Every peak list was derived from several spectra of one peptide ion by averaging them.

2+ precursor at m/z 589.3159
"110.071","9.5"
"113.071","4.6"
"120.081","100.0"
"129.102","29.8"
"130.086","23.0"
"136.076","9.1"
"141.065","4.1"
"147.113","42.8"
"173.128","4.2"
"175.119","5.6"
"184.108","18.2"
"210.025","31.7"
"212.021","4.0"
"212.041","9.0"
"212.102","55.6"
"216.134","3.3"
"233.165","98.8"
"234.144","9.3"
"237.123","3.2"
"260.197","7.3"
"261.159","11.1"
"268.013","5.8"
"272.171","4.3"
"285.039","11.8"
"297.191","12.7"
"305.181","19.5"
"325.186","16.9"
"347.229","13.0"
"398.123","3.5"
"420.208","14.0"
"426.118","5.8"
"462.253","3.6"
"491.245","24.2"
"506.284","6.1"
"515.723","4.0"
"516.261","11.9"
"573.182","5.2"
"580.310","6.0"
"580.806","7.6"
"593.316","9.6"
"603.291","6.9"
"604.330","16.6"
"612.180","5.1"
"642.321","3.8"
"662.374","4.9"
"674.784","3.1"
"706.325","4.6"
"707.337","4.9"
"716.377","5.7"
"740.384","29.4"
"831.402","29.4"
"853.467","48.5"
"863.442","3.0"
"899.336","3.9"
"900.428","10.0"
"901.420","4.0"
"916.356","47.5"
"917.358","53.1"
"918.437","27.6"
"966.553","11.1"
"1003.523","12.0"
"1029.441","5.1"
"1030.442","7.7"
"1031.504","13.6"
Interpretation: RLMDSIDSLK
Probability: 0.99
Modifications: none
Explained intensity: 24%
From protein: Antitoxin YefM (yefM, P69346)
Organism: Escherichia coli
Annotated peaks:
"110.071","9.5" (unknown)
"113.071","4.6" (unknown)
"120.081","100.0" (unknown)
"129.102","29.8" (y1-H2O)
"130.086","23.0" (y1-NH3)
"136.076","9.1" (unknown)
"141.065","4.1" (unknown)
"147.113","42.8" (y1)
"173.128","4.2" (unknown)
"175.119","5.6" (unknown)
"184.108","18.2" (unknown)
"210.025","31.7" (unknown)
"212.021","4.0" (unknown)
"212.041","9.0" (unknown)
"212.102","55.6" (unknown)
"216.134","3.3" (unknown)
"233.165","98.8" (unknown)
"234.144","9.3" (unknown)
"237.123","3.2" (unknown)
"260.197","7.3" (y2)
"261.159","11.1" (unknown)
"268.013","5.8" (unknown)
"272.171","4.3" (unknown)
"285.039","11.8" (unknown)
"297.191","12.7" (unknown)
"305.181","19.5" (unknown)
"325.186","16.9" (unknown)
"347.229","13.0" (y3)
"398.123","3.5" (unknown)
"420.208","14.0" (unknown)
"426.118","5.8" (unknown)
"462.253","3.6" (y4)
"491.245","24.2" (unknown)
"506.284","6.1" (unknown)
"515.723","4.0" (unknown)
"516.261","11.9" (b4)
"573.182","5.2" (unknown)
"580.310","6.0" (parent-H2O++)
"580.806","7.6" (parent-NH3++)
"593.316","9.6" (unknown)
"603.291","6.9" (b5)
"604.330","16.6" (unknown)
"612.180","5.1" (unknown)
"642.321","3.8" (unknown)
"662.374","4.9" (y6)
"674.784","3.1" (unknown)
"706.325","4.6" (unknown)
"707.337","4.9" (unknown)
"716.377","5.7" (b6)
"740.384","29.4" (unknown)
"831.402","29.4" (b7)
"853.467","48.5" (unknown)
"863.442","3.0" (unknown)
"899.336","3.9" (unknown)
"900.428","10.0" (b8-H2O)
"901.420","4.0" (b8-H2O M+1)
"916.356","47.5" (unknown)
"917.358","53.1" (unknown)
"918.437","27.6" (b8)
"966.553","11.1" (unknown)
"1003.523","12.0" (y9-H2O)
"1029.441","5.1" (unknown)
"1030.442","7.7" (unknown)
"1031.504","13.6" (unknown)

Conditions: Species: Escherichia coli. Fragmentation | HCD.